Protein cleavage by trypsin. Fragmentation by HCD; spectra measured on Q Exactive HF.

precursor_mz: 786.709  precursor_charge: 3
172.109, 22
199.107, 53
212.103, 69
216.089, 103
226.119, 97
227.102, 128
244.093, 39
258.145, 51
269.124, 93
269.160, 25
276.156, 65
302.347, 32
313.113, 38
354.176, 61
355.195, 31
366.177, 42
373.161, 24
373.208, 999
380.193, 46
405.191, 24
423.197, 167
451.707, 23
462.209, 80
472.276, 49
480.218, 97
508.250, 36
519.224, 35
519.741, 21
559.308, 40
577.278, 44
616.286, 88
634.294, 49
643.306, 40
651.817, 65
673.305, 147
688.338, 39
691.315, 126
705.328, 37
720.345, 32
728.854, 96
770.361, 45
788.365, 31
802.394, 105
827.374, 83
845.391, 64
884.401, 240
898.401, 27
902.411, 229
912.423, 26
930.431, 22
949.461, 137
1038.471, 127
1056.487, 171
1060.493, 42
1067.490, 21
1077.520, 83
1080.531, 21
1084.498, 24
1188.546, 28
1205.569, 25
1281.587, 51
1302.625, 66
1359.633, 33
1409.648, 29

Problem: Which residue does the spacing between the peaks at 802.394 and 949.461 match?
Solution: The match is phenylalanine (F): gap 147.067, residue mass 147.068.

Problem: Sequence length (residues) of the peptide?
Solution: Its length is 26 residues.

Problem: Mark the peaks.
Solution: internal-PE-CO = 199.11; b3 = 212.10; internal-PQ = 226.12; internal-PE = 227.10; internal-NE = 244.09; y2-H2O = 258.15; b4 = 269.12; y2 = 276.16; internal-PQQ = 354.18; y3-H2O = 355.20; b5 = 366.18; y3 = 373.21; internal-PGPQ = 380.19; b6-H2O = 405.19; b6 = 423.20; b7-H2O = 462.21; y4 = 472.28; b7 = 480.22; internal-PGPQQ = 508.25; y5 = 559.31; b8 = 577.28; b9-H2O = 616.29; b9 = 634.29; y11-NH3^2 = 643.31; y11^2 = 651.82; b10-H2O = 673.31; b10 = 691.32; y13-NH3^2 = 720.35; y13^2 = 728.85; b11-H2O = 770.36; b11 = 788.37; y7 = 802.39; b12-H2O = 827.37; b12 = 845.39; b13-H2O = 884.40; b13 = 902.41; y8 = 949.46; b15-H2O = 1038.47; b15 = 1056.49; y9-NH3 = 1060.49; y9 = 1077.52; y10-NH3 = 1188.55; y10 = 1205.57; b17 = 1281.59; y11 = 1302.63; y12 = 1359.63; b18 = 1409.65

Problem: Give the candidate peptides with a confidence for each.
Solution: GPGGPGGPGGPGGPGPQQFNESVPEK (confidence 0.85) / PGGGPGGPGGPGGPGPQQFNESVPEK (confidence 0.10)
These differ by one swap of neighbours.

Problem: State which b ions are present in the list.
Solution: b3, b4, b5, b6, b7, b8, b9, b10, b11, b12, b13, b15, b17 and b18.

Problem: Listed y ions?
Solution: y2, y3, y4, y5, y7, y8, y9, y10, y11, y12 and y13.